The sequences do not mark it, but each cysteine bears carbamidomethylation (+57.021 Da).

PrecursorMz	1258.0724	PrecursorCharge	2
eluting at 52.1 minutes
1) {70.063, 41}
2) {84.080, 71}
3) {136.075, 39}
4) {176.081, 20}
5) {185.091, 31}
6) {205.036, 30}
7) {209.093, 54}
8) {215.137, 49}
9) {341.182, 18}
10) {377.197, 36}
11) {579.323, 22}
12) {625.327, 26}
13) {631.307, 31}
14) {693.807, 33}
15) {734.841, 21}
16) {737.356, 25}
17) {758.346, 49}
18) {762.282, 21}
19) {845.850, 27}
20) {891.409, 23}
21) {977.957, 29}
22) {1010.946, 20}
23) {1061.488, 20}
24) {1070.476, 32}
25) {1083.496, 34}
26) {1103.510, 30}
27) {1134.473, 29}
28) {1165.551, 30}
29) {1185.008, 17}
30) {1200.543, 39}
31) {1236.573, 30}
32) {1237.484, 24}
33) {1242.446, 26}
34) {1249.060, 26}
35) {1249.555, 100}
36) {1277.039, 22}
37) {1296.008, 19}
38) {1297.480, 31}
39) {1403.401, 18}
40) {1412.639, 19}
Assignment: DAYPDKGNLEAGETYEHTFETK [fairly confident]
Error: +4.6 ppm
Source protein: Copper-binding plastocyanin like protein (pcy, I3R9L7)
Position in protein: 130-151
Protein's organism: Haloferax mediterranei
Measured neutral mass: 2514.130 Da
Fragment assignments:
1) {70.063, 41} imm. P
2) {84.080, 71} imm. K-NH3
3) {136.075, 39} imm. Y
4) {176.081, 20} ?
5) {185.091, 31} ?
6) {205.036, 30} ?
7) {209.093, 54} ?
8) {215.137, 49} ?
9) {341.182, 18} internal PDK
10) {377.197, 36} y3
11) {579.323, 22} ?
12) {625.327, 26} y5
13) {631.307, 31} ?
14) {693.807, 33} ?
15) {734.841, 21} ?
16) {737.356, 25} ?
17) {758.346, 49} ?
18) {762.282, 21} ?
19) {845.850, 27} ?
20) {891.409, 23} y7
21) {977.957, 29} ?
22) {1010.946, 20} ?
23) {1061.488, 20} ?
24) {1070.476, 32} ?
25) {1083.496, 34} y19^2+
26) {1103.510, 30} b10
27) {1134.473, 29} b20^2+
28) {1165.551, 30} ?
29) {1185.008, 17} b21^2+
30) {1200.543, 39} y21^2+
31) {1236.573, 30} ?
32) {1237.484, 24} ?
33) {1242.446, 26} ?
34) {1249.060, 26} parent-H2O^2+
35) {1249.555, 100} parent-NH3^2+
36) {1277.039, 22} ?
37) {1296.008, 19} ?
38) {1297.480, 31} ?
39) {1403.401, 18} ?
40) {1412.639, 19} y12

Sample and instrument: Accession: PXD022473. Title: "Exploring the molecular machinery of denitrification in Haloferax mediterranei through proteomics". The sample analysed here came from Haloferax mediterranei ATCC 33500. Conditions of this sample: strain: R-4 (ATCC 33500); material: membrane fraction (detergent micelles); genotype: wild type; treatment: anaerobic with 50 mM nitrate (denitrifying); time: 6 days anaerobic incubation; medium: 20% salt water with 0.5% yeast extract; extract: Triton X-100 solubilised membrane proteins; method: reversed-phase peptide LC, positive ESI QTOF, Auto MS/MS. Proteins were cut into peptides with trypsin. How were the ions fragmented? By CID.